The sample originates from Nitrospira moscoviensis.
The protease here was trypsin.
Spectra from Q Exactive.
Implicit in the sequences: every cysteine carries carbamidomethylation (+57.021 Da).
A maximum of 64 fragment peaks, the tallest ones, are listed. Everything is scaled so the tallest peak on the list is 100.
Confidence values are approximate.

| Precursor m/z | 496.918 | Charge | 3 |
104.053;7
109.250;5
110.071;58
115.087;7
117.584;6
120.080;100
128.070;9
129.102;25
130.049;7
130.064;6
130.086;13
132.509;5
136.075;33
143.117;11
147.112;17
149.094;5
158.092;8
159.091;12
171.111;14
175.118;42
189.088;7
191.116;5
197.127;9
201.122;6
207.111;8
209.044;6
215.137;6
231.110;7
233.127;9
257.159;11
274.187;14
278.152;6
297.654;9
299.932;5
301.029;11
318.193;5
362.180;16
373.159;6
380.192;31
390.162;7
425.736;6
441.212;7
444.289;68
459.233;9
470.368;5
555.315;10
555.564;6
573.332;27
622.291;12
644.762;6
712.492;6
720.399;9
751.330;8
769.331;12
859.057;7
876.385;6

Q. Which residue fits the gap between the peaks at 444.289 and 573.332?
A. Difference 129.043, in line with glutamate (E) (residue mass 129.043).

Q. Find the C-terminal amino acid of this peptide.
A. R = arginine.

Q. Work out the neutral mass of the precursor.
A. Neutral mass: 1487.732 Da; formula: (m/z − 1.00728) × 3.

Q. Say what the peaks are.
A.
ion	m/z
y1 +R	175.118
y2 +V	274.187
y4 +GL	444.289
y5 +E	573.332
y6 +F	720.399
b3 +ELH	380.192
y1-NH3	158.092
y2-NH3	257.159
b3-H2O	362.180
b4-H2O	459.233
b5-H2O	622.291
b6-H2O	751.330
a2	215.137
internal GL-CO	143.117
internal GL	171.111
internal PYE	390.162
imm(H)	110.071
imm(F)	120.080
imm(Y)	136.075

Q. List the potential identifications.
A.
1) ELHPYEFEGLVR 99%

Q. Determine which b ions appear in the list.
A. b3.

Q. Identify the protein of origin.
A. J domain-containing protein (NITMOv2_1492, A0A0K2GAF3), residues 138 to 149.